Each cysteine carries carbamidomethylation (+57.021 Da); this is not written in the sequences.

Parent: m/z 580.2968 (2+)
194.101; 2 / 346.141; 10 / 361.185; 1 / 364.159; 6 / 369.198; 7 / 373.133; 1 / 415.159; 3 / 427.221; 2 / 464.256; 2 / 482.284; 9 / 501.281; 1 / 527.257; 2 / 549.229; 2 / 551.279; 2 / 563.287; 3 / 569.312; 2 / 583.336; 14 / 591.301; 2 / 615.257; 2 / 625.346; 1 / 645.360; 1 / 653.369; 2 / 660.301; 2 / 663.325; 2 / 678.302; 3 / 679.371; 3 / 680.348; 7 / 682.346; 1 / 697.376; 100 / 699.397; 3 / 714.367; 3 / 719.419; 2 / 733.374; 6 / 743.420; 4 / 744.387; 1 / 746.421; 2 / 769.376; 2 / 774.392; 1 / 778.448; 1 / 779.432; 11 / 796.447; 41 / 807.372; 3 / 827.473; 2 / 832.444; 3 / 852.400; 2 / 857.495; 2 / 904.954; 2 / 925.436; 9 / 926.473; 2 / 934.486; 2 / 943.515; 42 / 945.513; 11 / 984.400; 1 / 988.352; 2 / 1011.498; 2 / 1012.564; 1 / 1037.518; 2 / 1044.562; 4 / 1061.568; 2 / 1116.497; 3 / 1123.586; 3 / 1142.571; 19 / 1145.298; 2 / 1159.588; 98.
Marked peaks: 369.198 = y3 | 482.284 = y4 | 583.336 = y5 | 697.376 = y6 | 796.447 = y7 | 943.515 = y8 | 1044.562 = y9 | 678.302 = b6 | 679.371 = y6-H2O | 680.348 = y6-NH3 | 346.141 = b3-H2O | 660.301 = b6-H2O | 1159.588 = precursor | 361.185 = int FVN
Candidate sequences:
  DTFVNTIGHR (99%)
Mods: none
Molecular formula: C50H78N16O16
Precursor error: +0.8 ppm
Bond coverage: 7 of 9
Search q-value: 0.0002
Measured neutral mass: 1158.579 Da
Residues the ladder does not order: G8-R10

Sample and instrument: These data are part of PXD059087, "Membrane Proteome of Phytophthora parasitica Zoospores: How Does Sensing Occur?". The sample is from Phytophthora nicotianae. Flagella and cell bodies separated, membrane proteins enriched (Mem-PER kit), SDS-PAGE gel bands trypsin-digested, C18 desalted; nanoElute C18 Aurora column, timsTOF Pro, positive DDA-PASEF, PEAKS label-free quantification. Experimental condition: material: zoospore flagella membrane fraction; time: zoospore stage; medium: V8 liquid medium, then 2% water agar for 7 days, zoospores released in water; extract: membrane-enriched (Mem-PER), SDS-PAGE gel band in-gel tryptic digest. Enzyme used for proteolysis: trypsin. Spectrometer: timsTOF Pro.